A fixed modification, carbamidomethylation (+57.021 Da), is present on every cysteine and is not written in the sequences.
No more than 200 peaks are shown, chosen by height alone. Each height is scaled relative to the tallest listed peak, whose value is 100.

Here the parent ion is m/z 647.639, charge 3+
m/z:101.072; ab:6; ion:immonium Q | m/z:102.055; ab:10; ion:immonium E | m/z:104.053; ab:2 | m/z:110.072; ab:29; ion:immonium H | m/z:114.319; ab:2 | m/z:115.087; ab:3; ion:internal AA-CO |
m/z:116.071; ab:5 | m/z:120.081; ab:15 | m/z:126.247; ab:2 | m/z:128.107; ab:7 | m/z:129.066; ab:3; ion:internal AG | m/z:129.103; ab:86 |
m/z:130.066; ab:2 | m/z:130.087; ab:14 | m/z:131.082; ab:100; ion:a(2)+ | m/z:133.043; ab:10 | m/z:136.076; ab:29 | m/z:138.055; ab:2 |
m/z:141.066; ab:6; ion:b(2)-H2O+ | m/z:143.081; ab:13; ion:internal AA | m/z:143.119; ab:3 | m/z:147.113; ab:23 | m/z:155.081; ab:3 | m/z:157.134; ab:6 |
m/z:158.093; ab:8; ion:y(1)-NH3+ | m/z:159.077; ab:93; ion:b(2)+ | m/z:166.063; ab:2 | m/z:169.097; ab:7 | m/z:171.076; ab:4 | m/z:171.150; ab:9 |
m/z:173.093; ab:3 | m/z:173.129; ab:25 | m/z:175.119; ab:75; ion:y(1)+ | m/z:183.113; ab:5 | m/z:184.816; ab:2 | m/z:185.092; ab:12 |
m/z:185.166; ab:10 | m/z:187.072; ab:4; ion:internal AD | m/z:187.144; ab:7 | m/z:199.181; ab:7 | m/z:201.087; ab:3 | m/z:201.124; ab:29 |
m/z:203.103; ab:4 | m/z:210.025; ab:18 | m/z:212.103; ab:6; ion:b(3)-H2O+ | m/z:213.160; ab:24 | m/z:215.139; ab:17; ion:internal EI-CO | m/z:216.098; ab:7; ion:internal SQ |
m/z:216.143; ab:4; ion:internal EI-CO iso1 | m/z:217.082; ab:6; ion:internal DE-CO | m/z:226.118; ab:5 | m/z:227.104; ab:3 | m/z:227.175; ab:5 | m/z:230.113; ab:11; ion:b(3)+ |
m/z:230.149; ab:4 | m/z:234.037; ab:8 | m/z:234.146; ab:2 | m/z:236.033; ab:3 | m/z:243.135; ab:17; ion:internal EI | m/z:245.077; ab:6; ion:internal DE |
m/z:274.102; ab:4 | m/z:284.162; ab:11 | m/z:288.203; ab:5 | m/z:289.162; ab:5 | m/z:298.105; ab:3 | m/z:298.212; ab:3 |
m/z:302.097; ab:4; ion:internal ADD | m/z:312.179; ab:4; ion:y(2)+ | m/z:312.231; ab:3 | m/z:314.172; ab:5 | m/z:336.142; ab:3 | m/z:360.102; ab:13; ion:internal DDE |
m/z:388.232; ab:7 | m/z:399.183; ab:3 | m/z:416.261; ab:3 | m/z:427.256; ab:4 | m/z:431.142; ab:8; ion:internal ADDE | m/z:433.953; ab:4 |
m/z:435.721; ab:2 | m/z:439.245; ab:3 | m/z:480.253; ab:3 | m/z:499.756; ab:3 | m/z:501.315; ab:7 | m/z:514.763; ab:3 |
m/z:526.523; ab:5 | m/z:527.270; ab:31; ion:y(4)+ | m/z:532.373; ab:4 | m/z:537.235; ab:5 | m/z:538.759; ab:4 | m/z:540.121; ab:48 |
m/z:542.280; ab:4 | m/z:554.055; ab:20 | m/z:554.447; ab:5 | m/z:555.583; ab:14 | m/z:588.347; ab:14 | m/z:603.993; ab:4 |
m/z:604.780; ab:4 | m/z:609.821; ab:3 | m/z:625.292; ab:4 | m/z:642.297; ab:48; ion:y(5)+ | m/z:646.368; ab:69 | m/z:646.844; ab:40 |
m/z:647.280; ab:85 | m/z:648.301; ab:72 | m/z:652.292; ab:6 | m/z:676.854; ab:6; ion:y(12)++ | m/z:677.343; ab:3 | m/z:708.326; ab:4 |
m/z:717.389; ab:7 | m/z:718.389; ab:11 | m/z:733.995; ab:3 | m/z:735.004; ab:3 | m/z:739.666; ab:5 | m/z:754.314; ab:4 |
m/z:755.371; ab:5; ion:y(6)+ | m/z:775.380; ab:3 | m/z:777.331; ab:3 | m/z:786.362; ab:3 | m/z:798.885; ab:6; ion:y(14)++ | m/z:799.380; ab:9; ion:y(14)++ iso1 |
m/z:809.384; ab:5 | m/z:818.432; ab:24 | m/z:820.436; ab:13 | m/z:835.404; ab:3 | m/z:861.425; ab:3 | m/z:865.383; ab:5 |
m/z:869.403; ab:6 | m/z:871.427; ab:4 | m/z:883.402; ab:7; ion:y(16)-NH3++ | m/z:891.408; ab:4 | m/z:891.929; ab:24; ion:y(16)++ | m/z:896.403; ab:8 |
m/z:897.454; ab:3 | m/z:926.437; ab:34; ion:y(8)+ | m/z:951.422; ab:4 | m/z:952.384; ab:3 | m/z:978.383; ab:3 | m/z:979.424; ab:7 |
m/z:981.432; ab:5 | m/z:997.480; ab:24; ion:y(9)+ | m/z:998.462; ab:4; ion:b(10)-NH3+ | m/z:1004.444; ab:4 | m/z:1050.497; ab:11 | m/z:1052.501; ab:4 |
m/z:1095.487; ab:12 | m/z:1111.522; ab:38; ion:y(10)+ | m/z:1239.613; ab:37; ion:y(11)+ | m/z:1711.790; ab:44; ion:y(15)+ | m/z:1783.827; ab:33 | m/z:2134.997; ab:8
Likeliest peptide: SAADDEIKNAGNLDSQHR
Certainty: almost certain
Other contenders: nothing close
Mods: none
Molecular formula: C77H125N27O32
Matched intensity: 41%
Cleavages seen: 13 of 17
Species: Trypanosoma brucei
Observed mass: 1939.895 Da
Residues the ladder does not order: S1-A2, D5-E6, G11-N12, S15-Q16

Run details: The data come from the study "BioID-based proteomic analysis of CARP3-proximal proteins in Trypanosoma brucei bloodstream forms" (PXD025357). The sample was prepared from Trypanosoma brucei. Conditions of this sample: material: cells; time: bloodstream form. Digestion protease: trypsin. Spectra from Q Exactive. The software merged each recognised isotope cluster into one peak at charge 1.